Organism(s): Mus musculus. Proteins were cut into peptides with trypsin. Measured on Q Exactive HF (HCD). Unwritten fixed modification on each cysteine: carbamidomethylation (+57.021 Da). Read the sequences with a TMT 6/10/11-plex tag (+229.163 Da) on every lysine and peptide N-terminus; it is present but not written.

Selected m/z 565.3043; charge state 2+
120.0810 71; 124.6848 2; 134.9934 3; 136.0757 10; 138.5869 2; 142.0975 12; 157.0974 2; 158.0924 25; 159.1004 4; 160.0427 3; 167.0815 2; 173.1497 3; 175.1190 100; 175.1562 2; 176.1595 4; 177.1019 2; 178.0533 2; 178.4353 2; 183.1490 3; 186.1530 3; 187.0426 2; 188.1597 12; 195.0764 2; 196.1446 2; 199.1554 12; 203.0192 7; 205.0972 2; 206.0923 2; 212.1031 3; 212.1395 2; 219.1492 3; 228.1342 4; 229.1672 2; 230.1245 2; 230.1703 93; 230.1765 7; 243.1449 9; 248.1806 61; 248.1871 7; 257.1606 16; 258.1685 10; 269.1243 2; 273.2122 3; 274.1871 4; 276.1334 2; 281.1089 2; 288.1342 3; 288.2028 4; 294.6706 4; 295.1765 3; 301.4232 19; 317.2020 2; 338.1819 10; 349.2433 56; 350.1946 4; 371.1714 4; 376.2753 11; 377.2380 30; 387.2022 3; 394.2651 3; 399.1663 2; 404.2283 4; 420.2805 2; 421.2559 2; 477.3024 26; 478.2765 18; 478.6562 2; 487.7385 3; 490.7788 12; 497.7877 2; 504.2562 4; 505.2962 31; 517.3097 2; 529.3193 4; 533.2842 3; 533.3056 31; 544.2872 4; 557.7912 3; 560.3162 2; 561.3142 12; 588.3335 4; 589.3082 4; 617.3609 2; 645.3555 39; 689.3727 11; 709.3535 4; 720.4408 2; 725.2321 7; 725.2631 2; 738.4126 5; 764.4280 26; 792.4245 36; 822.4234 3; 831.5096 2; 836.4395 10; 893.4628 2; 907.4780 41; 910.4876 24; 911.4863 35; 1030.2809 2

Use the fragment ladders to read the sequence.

The 2+ precursor ion, m/z 565.3043, has neutral mass 1128.594 Da.

y ladder as read from the C-terminus, with water plus a proton (19.018) as the base:
y1 175.1190: +156.1012 = R
y2 274.1871: +99.0681 = V
y3 421.2559: +147.0688 = F
y4 478.2765: +57.0206 = G
Between the last y ion and the whole peptide (MH+): 651.32 = residues not identified by this step

The b-ion series, read from the N-terminus, with a start of 1.007 (one proton):
b1 377.2380: +376.2307 = F with the terminal +229.16
b2 505.2962: +128.0582 = Q
b4 709.3535: +204.0573 = perhaps G + M(+15.99) (order unknown)
Final b -> MH+ less water: 402.24 = residues not identified by this step

Across the two ladders, b 505.2962 to the complement of y 478.2765: 147.04 = M(+15.99)

Calculated mass 1128.595 Da; matched peptide FQM[+15.9949]GFVR.

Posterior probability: 0.99
Fragment matches: 175.1190 y1, 274.1871 y2, 421.2559 y3, 478.2765 y4, 377.2380 b1, 505.2962 b2, 709.3535 b4, 158.0924 y1-NH3, 257.1606 y2-NH3, 404.2283 y3-NH3, 561.3142 y5-CH4SO, 689.3727 y6-CH4SO, 588.3335 b3-CH4SO, 645.3555 b4-CH4SO, 792.4245 b5-CH4SO, 349.2433 a1, 477.3024 a2, 533.3056 precursor-CH4SO^2, 120.0810 immonium F, 230.1703 intact tag